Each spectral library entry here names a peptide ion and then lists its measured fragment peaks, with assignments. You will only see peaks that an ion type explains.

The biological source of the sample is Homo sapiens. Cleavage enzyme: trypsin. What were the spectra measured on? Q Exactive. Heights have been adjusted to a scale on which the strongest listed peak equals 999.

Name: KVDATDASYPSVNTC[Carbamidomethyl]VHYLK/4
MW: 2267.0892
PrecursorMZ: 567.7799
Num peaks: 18
147.112 381 y1
157.096 282 internal PS-CO
167.081 259 internal PS-H2O
185.091 433 internal PS
260.196 245 y2
423.260 253 y3
439.891 720 y11 3+
560.321 330 y4
610.802 254 y10 2+
630.308 428 b6
659.328 999 y11 2+
701.347 222 b7
770.365 830 b8-H2O
788.375 690 b8
819.407 252 y6
920.461 234 y7
1034.506 540 y8
1220.599 243 y10
Confidence: almost certain, 99%

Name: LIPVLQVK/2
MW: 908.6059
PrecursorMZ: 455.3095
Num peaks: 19
147.112 163 y1
169.133 458 internal PV-CO
183.148 82 internal IP-CO
197.128 345 internal PV
199.180 917 a2
211.144 82 internal IP
227.174 162 b2
242.149 196 internal LQ
246.180 177 y2
310.211 126 internal IPV
341.217 129 internal VLQ
342.225 999 y6 2+
357.211 91 y3-NH3
374.241 96 y3
438.270 303 internal PVLQ
487.322 669 y4
537.336 175 internal PVLQV
586.391 361 y5
683.443 920 y6
Confidence: almost certain, 99%

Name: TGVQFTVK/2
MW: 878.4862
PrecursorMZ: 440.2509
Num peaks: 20
147.112 658 y1
157.097 171 internal GV
159.076 831 b2
173.128 246 internal TV-CO
201.123 174 internal TV
228.134 328 internal VQ
240.133 147 b3-H2O
246.181 310 y2
258.144 249 b3
276.133 186 internal QF
285.155 228 internal GVQ
347.228 501 y3
359.169 257 internal QFT-H2O
377.179 211 internal QFT
494.296 679 y4
604.344 312 y5-H2O
605.330 698 y5-NH3
622.354 999 y5
721.422 562 y6
778.443 958 y7
Confidence: almost certain, 99%

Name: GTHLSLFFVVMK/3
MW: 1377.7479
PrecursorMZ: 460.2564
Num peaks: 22
147.112 537 y1
199.143 142 internal VV
219.149 333 internal FV-CO
247.143 502 internal FV
251.150 164 internal HL
267.148 198 internal FF-CO
278.152 999 y2
295.143 174 internal FF
296.133 266 b3
377.221 749 y3
394.211 144 internal FFV
409.217 225 b4
476.289 648 y4
478.236 429 b5-H2O
496.247 310 b5
591.322 423 b6-H2O
609.334 309 b6
623.356 597 y5
728.408 181 a7
738.386 121 b7-H2O
756.398 252 b7
770.425 179 y6
Confidence: almost certain, 99%